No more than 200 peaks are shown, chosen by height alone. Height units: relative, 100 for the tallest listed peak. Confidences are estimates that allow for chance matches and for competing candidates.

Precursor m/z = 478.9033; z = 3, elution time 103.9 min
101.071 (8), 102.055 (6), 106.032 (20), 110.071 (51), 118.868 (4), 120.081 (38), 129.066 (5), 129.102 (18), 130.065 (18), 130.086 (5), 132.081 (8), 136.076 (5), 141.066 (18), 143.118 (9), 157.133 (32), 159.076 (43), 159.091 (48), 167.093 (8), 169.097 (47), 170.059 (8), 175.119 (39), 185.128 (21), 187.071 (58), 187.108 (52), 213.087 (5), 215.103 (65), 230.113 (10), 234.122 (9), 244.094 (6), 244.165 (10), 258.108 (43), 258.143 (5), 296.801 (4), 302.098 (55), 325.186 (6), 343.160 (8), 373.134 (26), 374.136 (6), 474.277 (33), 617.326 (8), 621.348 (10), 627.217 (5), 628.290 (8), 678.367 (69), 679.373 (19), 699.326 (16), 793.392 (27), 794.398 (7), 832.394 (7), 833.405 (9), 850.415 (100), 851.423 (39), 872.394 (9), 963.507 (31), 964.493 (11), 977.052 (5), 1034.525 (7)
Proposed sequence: VDADALGDGFGNKR
Estimated confidence: 0.99
Modified residues: none | Elemental formula: C60H95N19O22 | Share of listed intensity explained: 67% | Cleavages seen: 9 of 13 | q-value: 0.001 | Residues whose order the peaks leave open: V1-D2, A3-D4, G11-K13
Peak assignments:
* 175.119 = y1
* 474.277 = y4
* 621.348 = y5
* 678.367 = y6
* 793.392 = y7
* 850.415 = y8
* 963.507 = y9
* 1034.525 = y10
* 215.103 = b2
* 187.108 = a2
* 258.143 = a3
* 157.133 = int(AL-CO)
* 159.076 = int(DA-CO)
* 185.128 = int(AL)
* 187.071 = int(DA)
* 258.108 = int(ADA)
* 302.098 = int(DAD)
* 343.160 = int(LGDG)
* 373.134 = int(DADA)
* 120.081 = imm(F)
* 374.136 = int(DADA)+i
* 679.373 = y6+i
* 794.398 = y7+i
* 851.423 = y8+i

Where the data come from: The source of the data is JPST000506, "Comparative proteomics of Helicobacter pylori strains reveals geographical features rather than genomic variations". Sample conditions: organism: Helicobacter pylori. The proteins had been digested by trypsin.